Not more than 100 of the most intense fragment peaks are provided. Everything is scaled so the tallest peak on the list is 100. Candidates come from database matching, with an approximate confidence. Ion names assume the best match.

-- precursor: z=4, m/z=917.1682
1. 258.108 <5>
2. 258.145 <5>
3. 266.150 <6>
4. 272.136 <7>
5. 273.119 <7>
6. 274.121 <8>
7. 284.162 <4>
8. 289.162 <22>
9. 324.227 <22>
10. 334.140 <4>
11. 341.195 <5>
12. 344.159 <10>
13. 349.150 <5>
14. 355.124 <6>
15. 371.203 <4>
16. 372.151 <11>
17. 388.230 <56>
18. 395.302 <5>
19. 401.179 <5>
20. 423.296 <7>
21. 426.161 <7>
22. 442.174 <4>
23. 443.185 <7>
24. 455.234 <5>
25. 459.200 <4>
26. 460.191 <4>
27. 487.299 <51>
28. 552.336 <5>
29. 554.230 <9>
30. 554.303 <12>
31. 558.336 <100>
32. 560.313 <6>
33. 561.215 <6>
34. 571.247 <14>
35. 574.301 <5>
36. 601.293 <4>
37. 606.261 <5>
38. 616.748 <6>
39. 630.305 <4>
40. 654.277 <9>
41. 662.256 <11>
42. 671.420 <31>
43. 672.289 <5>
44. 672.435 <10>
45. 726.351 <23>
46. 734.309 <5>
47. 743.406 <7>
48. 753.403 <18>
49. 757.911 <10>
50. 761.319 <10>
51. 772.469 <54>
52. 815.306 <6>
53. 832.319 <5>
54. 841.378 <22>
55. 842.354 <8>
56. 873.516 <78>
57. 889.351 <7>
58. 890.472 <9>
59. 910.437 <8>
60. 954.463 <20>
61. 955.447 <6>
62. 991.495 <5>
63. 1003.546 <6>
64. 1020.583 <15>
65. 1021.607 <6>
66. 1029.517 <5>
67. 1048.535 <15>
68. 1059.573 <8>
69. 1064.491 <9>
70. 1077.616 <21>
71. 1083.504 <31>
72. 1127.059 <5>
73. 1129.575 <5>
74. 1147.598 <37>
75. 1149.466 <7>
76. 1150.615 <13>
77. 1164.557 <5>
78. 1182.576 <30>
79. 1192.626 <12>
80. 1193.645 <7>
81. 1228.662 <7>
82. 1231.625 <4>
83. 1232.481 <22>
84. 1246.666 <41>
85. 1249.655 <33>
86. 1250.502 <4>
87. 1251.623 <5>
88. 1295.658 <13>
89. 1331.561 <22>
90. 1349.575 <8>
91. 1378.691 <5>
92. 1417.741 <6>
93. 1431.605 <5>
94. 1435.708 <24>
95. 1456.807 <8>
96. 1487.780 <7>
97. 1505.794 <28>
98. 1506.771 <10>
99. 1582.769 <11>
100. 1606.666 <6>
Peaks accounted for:
- 289.162: y2+ +NR
- 388.230: y3+ +V
- 487.299: y4+ +V
- 558.336: y5+ +A
- 671.420: y6+ +L
- 772.469: y7+ +T
- 873.516: y8+ +T
- 1020.583: y9+ +F
- 1077.616: y10+ +G
- 1192.626: y11+ +N(deam)
- 1249.655: y12+ +G
- 1378.691: y13+ +E
- 1435.708: y14+ +G
- 1582.769: y15+ +F
- 1064.491: y20++
- 372.151: b4+
- 443.185: b5+ +A
- 571.247: b6+ +Q
- 672.289: b7+ +T
- 832.319: b8+ +C(cam)
- 889.351: b9+ +G
- 1149.466: b11+ +PY
- 1250.502: b12+ +T
- 1349.575: b13+ +V
- 272.136: y2-NH3+
- 371.203: y3-NH3+
- 1003.546: y9-NH3+
- 1231.625: y12-H2O+
- 355.124: b4-NH3+
- 426.161: b5-NH3+
- 554.230: b6-NH3+
- 654.277: b7-H2O+
- 815.306: b8-NH3+
- 1232.481: b12-H2O+
- 1331.561: b13-H2O+
- 1606.666: b16-H2O+
- 344.159: a4+
- 258.108: internal GEA
- 273.119: internal SGQ
- 274.121: internal SW
- 334.140: internal FGE
- 459.200: internal WSGQ
Match: ANGEAQTC(cam)GPYTVTSSWSGQFGEGN(deam)GFTTLAVVNR via the M+1 peak
Reliability: 0.90
Elemental formula: C157H234N44O56S | Theoretical neutral mass: 3663.6536 Da | From protein: Small secreted protein (BJF96_g6691, A0A2J8D9Z8) | Protein positions: 79-113 | Protein's organism: Verticillium dahliae | Observed mass: 3664.644 Da (M+1 peak) | Residues the ladder does not order: A1-E4, P10-Y11, T14-S15, S16-Q20, N34-R35

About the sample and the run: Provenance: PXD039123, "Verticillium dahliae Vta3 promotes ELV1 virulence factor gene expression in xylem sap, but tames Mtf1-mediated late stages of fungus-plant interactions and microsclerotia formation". Species of origin: Verticillium dahliae JR2. Mycelium grown 5 days in potato dextrose medium; protein extraction, GFP-Trap agarose pull-down, chloroform-methanol extraction, trypsin digest with RapiGest, StageTip cleanup; nanoLC-MS/MS on Q Exactive HF (HCD), MaxQuant/Perseus label-free analysis. Conditions of this sample: strain: JR2; material: mycelium; medium: potato dextrose medium; time: 5 days growth; extract: GFP-Trap pull-down eluate. Peptides were generated by digestion with trypsin. Instrument: Q Exactive HF. Charge deconvolution was applied to those fragments whose charge was readable.